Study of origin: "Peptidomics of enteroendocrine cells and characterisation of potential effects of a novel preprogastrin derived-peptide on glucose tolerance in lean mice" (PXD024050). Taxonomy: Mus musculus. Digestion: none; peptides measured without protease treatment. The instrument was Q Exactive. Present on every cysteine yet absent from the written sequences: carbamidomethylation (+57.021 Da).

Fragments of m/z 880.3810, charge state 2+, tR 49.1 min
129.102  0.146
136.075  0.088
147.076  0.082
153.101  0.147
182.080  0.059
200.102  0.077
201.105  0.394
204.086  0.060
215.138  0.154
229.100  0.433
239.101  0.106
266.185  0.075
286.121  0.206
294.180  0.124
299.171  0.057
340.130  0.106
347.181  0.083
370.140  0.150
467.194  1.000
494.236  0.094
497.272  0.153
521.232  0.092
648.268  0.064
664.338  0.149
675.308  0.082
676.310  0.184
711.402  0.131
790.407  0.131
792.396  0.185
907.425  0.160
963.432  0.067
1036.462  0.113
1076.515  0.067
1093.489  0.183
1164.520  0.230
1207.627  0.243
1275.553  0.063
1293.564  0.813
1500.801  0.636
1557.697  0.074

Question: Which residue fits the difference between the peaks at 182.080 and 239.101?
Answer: The peaks are 57.021 apart, matching glycine (G) with residue mass 57.021.

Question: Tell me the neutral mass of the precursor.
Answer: Applying (m/z − 1.00728) × 2 yields 1758.747 Da.

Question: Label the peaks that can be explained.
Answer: y1 +Y (182.08), y2 +G (239.10), y3 +M (370.14), y4 +P (467.19), b4 (494.24), b6 +GL (664.34), b7 +Q (792.40), b8 +D (907.43), b9 +E (1036.46), b10 +G (1093.49), b11 +A (1164.52), b12 +E (1293.56), b3-18 (347.18), b12-18 (1275.55), internal PM-28 (201.11), internal PM (229.10), internal PMG (286.12), internal GLQ (299.17), immonium Y (136.08)

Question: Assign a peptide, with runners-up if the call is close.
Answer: HVQEGLQDEGAEPMGY, probability 99%